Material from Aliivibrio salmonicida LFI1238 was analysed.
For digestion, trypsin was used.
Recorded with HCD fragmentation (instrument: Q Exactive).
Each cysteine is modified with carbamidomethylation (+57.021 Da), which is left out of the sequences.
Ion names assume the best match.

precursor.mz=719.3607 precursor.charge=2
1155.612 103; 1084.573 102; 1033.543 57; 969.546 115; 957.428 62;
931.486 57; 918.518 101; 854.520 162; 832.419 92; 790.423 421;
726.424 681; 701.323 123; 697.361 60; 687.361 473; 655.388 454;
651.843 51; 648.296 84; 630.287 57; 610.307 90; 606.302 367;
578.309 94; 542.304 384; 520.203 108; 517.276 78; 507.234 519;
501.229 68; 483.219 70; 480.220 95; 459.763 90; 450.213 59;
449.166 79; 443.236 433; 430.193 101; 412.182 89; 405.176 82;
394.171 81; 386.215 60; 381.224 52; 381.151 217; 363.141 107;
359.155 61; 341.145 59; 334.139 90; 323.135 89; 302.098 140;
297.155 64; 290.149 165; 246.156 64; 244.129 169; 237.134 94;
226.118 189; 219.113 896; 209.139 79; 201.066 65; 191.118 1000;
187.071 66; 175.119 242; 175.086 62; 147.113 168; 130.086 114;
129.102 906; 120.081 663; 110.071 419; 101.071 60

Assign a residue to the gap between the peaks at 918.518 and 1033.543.
The gap comes to 115.025. The residue that fits is aspartate (D), residue mass 115.027.

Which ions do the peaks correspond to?
y1 +R (175.119), y2 +A (246.156), y4 +GM[+15.9949] (450.213), y5 +G (507.234), y6 +V (606.302), y8 +AL (790.423), y9 +K (918.518), y9++ (459.763), y10 +D (1033.543), y10++ (517.276), y12++ +AD (610.307), b2 +AF (219.113), b3 +A (290.149), b4 +D (405.176), b5 +D (520.203), b6 +K (648.296), b8 +AL (832.419), b9 +V (931.486), y4-CH4SO (386.215), y5-CH4SO (443.236), y6-CH4SO (542.304), y7-CH4SO (655.388), y8-CH4SO (726.424), y9-CH4SO (854.520), y10-CH4SO (969.546), y11-CH4SO (1084.573), y12-CH4SO (1155.612), y12-CH4SO++ (578.309), b6-H2O (630.287), b7-H2O (701.323), a2 (191.118), prec-CH4SO++ (687.361), AD internal (187.071), DK internal (244.129), ADD internal (302.098), FAD internal (334.139), DDK internal (359.155), ADDK internal (430.193), FADD internal (449.166), imm F (120.081)

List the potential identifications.
AFADDKALVGGM[+15.9949]AR
Conf.: 99%

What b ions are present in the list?
b2, b3, b4, b5, b6, b8 and b9.

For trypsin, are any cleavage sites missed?
1 missed: after K6.

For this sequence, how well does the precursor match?
m/z calculated: 719.3614. Resulting error: -0.9 ppm.

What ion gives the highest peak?
What appears at m/z 191.118 is a2, namely the first 2 residues (AF), charge 1+, minus CO.